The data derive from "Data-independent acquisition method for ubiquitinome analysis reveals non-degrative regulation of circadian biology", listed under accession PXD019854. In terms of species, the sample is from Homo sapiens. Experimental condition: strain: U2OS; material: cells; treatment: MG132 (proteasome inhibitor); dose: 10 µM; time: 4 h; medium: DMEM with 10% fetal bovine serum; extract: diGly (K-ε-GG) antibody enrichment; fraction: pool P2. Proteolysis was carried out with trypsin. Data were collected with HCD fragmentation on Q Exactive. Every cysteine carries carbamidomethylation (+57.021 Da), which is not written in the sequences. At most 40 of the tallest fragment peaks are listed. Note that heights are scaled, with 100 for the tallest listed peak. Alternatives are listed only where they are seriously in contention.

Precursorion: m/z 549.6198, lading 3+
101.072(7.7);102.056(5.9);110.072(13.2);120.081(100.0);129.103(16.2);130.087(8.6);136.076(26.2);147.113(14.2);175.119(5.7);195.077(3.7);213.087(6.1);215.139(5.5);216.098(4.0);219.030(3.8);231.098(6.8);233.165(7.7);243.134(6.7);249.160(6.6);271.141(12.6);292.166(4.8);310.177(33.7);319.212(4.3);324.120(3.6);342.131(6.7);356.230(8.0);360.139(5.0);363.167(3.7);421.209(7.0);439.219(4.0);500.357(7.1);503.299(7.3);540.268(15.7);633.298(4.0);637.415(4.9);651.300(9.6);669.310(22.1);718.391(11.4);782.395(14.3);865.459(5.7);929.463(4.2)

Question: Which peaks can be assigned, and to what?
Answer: 147.113 y1; 310.177 y2; 439.219 y3; 540.268 y4; 669.310 y5; 782.395 y6; 929.463 y7; 356.230 b2; 503.299 b3; 718.391 b5; 865.459 b6; 129.103 y1-H2O; 130.087 y1-NH3; 292.166 y2-H2O; 421.209 y3-H2O; 651.300 y5-H2O; 213.087 internal ET-H2O; 215.139 internal LE-CO; 216.098 internal SQ; 231.098 internal ET; 243.134 internal LE; 342.131 internal ETE-H2O; 360.139 internal ETE; 363.167 internal FSQ; 101.072 immonium Q; 102.056 immonium E; 120.081 immonium F; 136.076 immonium Y

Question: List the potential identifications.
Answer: LK(+114.04)FSQFLETEYK
Probability correct: 99%
Close rivals: nothing close

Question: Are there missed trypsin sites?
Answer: Zero.